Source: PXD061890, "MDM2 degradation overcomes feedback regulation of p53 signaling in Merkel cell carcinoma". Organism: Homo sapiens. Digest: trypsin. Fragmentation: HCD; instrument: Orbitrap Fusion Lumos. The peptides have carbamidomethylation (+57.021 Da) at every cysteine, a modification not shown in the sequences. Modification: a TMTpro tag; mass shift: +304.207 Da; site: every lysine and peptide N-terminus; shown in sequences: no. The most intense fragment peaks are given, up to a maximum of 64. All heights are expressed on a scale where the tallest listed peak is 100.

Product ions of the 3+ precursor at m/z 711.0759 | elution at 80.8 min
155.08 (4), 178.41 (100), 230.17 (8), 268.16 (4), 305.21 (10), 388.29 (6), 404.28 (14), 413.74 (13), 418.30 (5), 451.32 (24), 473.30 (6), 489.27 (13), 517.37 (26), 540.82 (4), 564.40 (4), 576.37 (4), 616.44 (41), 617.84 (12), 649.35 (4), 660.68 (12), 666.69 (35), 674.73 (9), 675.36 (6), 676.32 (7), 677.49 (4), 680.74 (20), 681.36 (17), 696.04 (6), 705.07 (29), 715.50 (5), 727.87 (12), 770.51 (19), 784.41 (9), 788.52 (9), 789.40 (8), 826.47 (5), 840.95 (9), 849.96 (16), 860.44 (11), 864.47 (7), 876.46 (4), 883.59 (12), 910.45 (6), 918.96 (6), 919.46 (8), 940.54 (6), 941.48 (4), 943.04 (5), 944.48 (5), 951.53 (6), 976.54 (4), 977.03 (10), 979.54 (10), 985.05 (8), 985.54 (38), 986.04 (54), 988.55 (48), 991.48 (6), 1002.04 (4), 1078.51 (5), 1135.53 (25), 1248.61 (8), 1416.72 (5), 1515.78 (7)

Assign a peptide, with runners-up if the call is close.
LVVPGLLGSMALSNHYR (99%)

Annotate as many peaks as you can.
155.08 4 n/a
178.41 100 n/a
230.17 8 n/a
268.16 4 int(PGL)
305.21 10 cleaved tag
388.29 6 n/a
404.28 14 n/a
413.74 13 n/a
418.30 5 b(1)
451.32 24 n/a
473.30 6 n/a
489.27 13 n/a
517.37 26 b(2)
540.82 4 n/a
564.40 4 n/a
576.37 4 n/a
616.44 41 b(3)
617.84 12 n/a
649.35 4 n/a
660.68 12 n/a
666.69 35 n/a
674.73 9 n/a
675.36 6 n/a
676.32 7 y(5)
677.49 4 n/a
680.74 20 n/a
681.36 17 n/a
696.04 6 n/a
705.07 29 precursor-H2O+++
715.50 5 n/a
727.87 12 n/a
770.51 19 b(5)
784.41 9 n/a
788.52 9 n/a
789.40 8 y(6)
826.47 5 n/a
840.95 9 n/a
849.96 16 n/a
860.44 11 y(7)
864.47 7 n/a
876.46 4 n/a
883.59 12 b(6)
910.45 6 n/a
918.96 6 n/a
919.46 8 n/a
940.54 6 n/a
941.48 4 n/a
943.04 5 n/a
944.48 5 n/a
951.53 6 n/a
976.54 4 n/a
977.03 10 n/a
979.54 10 n/a
985.05 8 n/a
985.54 38 n/a
986.04 54 n/a
988.55 48 n/a
991.48 6 y(8)
1002.04 4 n/a
1078.51 5 y(9)
1135.53 25 y(10)
1248.61 8 y(11)
1416.72 5 n/a
1515.78 7 y(14)

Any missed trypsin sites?
No missed sites.